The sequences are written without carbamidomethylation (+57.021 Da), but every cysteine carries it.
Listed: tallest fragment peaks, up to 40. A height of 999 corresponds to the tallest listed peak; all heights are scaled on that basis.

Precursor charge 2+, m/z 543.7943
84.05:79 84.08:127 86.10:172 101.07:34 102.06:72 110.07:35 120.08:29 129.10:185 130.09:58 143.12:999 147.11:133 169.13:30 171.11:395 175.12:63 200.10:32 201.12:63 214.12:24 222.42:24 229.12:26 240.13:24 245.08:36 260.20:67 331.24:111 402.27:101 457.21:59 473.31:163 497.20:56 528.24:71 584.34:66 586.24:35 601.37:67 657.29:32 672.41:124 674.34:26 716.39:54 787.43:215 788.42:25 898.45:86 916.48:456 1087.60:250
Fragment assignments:
147.11	y1+ +K
260.20	y2+ +L
331.24	y3+ +A
402.27	y4+ +A
473.31	y5+ +A
601.37	y6+ +Q
672.41	y7+ +A
787.43	y8+ +D
916.48	y9+ +E
171.11	b2+ +AV
129.10	y1-H2O+
130.09	y1-NH3+
584.34	y6-NH3+
143.12	a2+
200.10	internal AQ
201.12	internal VE-CO
214.12	internal AAA
229.12	internal VE
245.08	internal ED
84.05	imm. E-H2O
84.08	imm. K-NH3
86.10	imm. L/I
101.07	imm. Q
102.06	imm. E
Ranked matches:
#1 AVEDAQAAALK (very strong, 99%)
Precursor error: +2.2 ppm | Backbone bonds with an ion: 9 of 10 | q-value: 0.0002 | Protein's organism: Sordaria macrospora | Order not shown by the fragments: A1-V2

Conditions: The sample analysed here came from Sordaria macrospora. Conditions of this sample: material: mycelium; medium: biomalt maize medium (BMM), liquid; time: 3 days growth; extract: anti-TagRFP-T pulldown, in-gel tryptic digest. Protein cleavage by trypsin. The instrument in this experiment was Q Exactive HF. The software merged each recognised isotope cluster into one peak at charge 1.